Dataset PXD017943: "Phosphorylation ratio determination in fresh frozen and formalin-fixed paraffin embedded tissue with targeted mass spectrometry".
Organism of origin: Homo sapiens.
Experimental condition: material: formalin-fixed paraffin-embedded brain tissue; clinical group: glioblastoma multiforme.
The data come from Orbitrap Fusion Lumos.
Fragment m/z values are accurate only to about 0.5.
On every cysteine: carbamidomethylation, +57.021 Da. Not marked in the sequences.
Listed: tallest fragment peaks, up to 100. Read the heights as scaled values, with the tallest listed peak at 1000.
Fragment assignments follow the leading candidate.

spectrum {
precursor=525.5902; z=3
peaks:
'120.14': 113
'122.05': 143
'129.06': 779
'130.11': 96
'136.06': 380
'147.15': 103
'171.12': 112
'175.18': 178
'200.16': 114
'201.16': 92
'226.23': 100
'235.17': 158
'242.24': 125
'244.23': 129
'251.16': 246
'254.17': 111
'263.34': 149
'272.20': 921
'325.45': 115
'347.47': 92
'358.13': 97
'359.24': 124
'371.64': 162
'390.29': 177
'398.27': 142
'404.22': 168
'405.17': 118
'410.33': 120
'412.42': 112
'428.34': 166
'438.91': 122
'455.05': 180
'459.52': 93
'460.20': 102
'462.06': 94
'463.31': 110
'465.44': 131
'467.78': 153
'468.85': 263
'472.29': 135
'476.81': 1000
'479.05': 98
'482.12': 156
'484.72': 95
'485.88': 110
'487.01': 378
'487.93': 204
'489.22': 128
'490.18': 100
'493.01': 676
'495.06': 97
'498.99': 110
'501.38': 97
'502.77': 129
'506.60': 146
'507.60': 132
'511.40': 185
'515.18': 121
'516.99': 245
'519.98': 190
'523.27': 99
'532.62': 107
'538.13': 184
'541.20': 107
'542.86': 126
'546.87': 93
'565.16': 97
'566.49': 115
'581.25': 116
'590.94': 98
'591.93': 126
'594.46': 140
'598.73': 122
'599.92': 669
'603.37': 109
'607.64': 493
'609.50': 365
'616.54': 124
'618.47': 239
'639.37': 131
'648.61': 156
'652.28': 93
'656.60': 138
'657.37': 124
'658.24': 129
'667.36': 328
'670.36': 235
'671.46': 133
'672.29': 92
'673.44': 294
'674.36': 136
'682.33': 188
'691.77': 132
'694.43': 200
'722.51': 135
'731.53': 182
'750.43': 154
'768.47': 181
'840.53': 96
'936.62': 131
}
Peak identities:
272.20 → y2
493.01 → p-H3PO4 3+
667.36 → y11 2+
468.85 → b8 2+
694.43 → b6
731.53 → y12 2+
768.47 → y6
175.18 → y1
428.34 → y4-H3PO4
936.62 → b8
639.37 → y5
242.24 → b2
Call: LKEEHGIELSS(+79.97)PR (80%); LKEEHGIELS(+79.97)SPR (20%)
These differ only in where the modification sits.
Source protein: Chromodomain-helicase-DNA-binding protein 2 (CHD2, O14647); Organism: Homo sapiens; Precursor neutral mass: 1573.749 Da